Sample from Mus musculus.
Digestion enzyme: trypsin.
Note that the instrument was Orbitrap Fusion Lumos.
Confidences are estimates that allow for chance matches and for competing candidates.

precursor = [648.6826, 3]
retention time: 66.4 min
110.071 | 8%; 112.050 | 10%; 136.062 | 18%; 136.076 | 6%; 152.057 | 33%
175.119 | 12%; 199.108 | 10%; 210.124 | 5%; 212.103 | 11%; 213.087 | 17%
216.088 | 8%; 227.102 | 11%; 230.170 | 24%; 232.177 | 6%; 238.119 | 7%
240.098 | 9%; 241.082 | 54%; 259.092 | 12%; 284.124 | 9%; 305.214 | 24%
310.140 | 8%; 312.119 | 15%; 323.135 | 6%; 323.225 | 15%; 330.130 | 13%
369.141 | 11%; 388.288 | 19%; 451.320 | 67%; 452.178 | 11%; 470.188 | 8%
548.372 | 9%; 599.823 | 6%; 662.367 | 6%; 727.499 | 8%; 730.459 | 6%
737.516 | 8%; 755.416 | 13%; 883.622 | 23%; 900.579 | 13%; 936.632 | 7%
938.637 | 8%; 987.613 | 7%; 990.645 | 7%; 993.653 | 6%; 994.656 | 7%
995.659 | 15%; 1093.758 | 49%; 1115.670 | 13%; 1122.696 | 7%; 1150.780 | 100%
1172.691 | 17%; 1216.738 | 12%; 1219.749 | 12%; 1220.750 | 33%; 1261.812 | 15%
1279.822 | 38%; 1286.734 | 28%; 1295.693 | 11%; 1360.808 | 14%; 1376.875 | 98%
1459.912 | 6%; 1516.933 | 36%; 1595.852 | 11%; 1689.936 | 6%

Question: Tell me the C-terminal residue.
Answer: That is lysine (K).

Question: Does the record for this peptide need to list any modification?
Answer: Yes (acetylation on the N-terminus, phosphorylation on T5, a TMTpro tag on K11 and a TMTpro tag on K12).

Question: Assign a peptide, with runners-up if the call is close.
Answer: [+42.0106]-SEAGT[+79.9663]PEGPIK[+304.2071]K[+304.2071] [good]

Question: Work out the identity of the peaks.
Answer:
  451.320 y1
  883.622 y2
  1093.758 y4
  1150.780 y5
  1279.822 y6
  1376.875 y7
  259.092 b2
  330.130 b3
  1261.812 y6-H2O
  1459.912 y8-H3PO4
  730.459 y8-H3PO4^2
  1516.933 y9-H3PO4
  241.082 b2-H2O
  312.119 b3-H2O
  369.141 b4-H2O
  470.188 b5-H3PO4
  199.108 internal-PE-CO
  227.102 internal-PE
  284.124 internal-PEG
  305.214 intact tag

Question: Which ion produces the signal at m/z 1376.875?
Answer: The peak at m/z 1376.875 comes from y7, that is, the last 7 residues (PEGPIKK), charge 1+.